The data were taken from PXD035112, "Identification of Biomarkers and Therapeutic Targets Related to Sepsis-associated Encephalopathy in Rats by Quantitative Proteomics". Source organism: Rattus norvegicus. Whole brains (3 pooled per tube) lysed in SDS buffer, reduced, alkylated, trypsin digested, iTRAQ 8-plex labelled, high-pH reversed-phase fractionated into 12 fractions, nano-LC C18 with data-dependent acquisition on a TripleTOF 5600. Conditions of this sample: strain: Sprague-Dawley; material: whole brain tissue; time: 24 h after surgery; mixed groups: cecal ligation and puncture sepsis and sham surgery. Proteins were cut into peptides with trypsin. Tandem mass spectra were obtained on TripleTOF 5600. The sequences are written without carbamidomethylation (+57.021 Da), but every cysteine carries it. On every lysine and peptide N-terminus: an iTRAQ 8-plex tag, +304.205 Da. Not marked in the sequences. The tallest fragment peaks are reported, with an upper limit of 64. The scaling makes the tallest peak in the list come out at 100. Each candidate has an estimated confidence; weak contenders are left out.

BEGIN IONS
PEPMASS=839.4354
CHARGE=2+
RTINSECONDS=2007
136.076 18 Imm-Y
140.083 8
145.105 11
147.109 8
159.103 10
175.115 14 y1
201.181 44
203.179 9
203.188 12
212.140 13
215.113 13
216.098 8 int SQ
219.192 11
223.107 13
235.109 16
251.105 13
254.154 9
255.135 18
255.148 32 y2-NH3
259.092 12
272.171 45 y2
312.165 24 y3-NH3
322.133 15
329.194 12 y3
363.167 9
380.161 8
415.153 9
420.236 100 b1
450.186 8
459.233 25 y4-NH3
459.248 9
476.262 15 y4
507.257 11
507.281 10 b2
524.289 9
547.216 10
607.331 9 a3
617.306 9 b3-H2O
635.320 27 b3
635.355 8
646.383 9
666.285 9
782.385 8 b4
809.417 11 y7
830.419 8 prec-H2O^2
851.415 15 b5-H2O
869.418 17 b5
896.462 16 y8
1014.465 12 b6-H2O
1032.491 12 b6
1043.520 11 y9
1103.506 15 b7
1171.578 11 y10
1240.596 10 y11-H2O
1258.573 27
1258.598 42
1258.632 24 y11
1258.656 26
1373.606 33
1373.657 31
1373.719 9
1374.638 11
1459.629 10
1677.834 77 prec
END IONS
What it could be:
- DSQFSYAVFGPR - firm
Modifications: only the fixed ones | Calculated monoisotopic mass: 1676.8465 Da | Matched intensity: 53% | Precursor neutral mass: 1676.856 Da | Stretches of unproven order: none